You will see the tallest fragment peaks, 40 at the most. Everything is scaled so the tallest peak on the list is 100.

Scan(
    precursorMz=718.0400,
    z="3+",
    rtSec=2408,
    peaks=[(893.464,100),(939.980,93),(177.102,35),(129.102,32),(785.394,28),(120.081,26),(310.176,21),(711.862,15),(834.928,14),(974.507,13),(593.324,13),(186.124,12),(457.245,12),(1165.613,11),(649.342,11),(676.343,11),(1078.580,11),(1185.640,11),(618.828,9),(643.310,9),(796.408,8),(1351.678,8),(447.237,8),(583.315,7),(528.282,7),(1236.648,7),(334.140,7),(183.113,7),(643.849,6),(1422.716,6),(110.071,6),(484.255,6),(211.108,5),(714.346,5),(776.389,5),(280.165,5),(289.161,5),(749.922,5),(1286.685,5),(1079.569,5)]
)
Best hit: GFPT(-h2o)VVFADASGKPFGGFVGGR
Probability: 85%
Alternative assignments: none
Elemental formula: C102H146N26O26 | Cleavages seen: 12 of 21 | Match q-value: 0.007 | Protein: Thioredoxin domain (Amuc_0147, B2ULU7) | Neutral mass: 2151.098 Da | Residues whose order the peaks leave open: G1-F2, P3-V5, G12-K13, G16-V19, G20-R22
Ions assigned: F immonium 120.08, a2 177.10, int(T(-h2o)V) 183.11, int(GK) 186.12, int(PT(-h2o)V) 280.17, y3 289.16, int(FAD) 334.14, y9²⁺ 447.24, b5 484.26, y13²⁺ 618.83, y7 649.34, y14²⁺ 676.34, y15²⁺ 711.86, y16-H2O²⁺ 776.39, y16²⁺ 785.39, y8 796.41, y17²⁺ 834.93, y9 893.46, y20²⁺ 974.51, y11 1078.58, y12 1165.61, y13 1236.65, y14 1351.68, y15 1422.72

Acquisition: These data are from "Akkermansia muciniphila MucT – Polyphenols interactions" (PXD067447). Derived from Akkermansia muciniphila ATCC BAA-835. Sample details: strain: MucT (ATCC BAA-835); material: cells; medium: basal medium; treatment: vehicle control; time: 21 h. Proteolytic enzyme: trypsin. Instrument: Orbitrap Exploris 480 (fragmentation by HCD).